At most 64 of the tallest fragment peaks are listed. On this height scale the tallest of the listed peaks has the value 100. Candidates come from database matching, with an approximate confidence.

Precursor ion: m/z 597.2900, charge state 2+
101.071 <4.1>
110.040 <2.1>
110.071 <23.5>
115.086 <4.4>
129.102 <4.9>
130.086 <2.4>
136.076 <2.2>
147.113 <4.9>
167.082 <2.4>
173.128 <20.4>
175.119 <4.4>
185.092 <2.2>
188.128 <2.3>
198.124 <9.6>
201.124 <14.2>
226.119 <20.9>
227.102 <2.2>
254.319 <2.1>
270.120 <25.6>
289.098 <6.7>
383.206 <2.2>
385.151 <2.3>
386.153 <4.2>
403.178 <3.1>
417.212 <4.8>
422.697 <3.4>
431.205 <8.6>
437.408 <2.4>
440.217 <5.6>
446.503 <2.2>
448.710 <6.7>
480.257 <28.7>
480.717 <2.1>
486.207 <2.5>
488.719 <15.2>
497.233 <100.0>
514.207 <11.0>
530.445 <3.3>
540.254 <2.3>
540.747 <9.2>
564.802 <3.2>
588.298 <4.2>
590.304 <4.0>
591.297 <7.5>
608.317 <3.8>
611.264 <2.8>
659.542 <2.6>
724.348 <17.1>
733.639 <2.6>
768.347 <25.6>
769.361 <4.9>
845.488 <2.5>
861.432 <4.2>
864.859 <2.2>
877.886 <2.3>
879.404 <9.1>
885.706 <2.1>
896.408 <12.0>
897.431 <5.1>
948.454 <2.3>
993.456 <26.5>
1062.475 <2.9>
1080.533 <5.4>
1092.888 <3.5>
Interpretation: LSPQC[Carbamidomethyl]QPLHN, 99%
Formula: C50H80N16O16S
Theoretical neutral mass: 1192.5659 Da
Precursor mass error: -0.4 ppm
Share of listed intensity explained: 74%
Species: Homo sapiens
Neutral mass: 1192.565 Da
Ion assignments:
imm Q	101.071
imm H	110.071
int. SP-H2O	167.082
a2	173.128
int. SP	185.092
int. PQ-CO	198.124
b2	201.124
int. PQ	226.119
y2	270.120
int. QC[Carbamidomethyl]	289.098
y3	383.206
y7²⁺	448.710
y4	480.257
y8-NH3²⁺	488.719
y8²⁺	497.233
int. PQC[Carbamidomethyl]Q	514.207
y9²⁺	540.747
y5-NH3	591.297
y5	608.317
int. PQC[Carbamidomethyl]QP	611.264
int. PQC[Carbamidomethyl]QPL	724.348
y6	768.347
y7	896.408
y8	993.456
y9-H2O	1062.475

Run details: Species sampled: Homo sapiens. Fragmentation was carried out by HCD.